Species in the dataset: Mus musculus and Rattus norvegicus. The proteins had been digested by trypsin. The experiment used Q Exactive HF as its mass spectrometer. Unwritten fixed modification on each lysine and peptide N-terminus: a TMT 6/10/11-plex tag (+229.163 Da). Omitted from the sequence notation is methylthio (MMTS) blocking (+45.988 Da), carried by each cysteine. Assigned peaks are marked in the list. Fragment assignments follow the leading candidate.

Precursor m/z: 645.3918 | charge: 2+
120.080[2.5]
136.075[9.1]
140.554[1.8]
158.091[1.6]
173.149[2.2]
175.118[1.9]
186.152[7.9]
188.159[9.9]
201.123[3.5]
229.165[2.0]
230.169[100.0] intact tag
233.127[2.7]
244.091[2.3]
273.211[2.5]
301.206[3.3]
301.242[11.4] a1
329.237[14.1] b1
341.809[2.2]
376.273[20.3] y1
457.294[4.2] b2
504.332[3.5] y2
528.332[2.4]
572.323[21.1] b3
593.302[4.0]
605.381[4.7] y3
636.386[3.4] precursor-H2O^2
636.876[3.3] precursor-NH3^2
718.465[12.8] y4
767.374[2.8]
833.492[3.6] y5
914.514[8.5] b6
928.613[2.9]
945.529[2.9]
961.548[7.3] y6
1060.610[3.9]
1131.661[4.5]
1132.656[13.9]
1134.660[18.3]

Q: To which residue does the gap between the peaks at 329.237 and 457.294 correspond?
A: The two peaks differ by 128.057; this matches glutamine (Q), residue mass 128.059.

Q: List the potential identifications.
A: VQDLTQK (confidence 0.98)

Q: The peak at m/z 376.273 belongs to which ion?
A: m/z 376.273 represents y1, namely the last residue (K), charge 1+.

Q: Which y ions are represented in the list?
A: y1, y2, y3, y4, y5 and y6.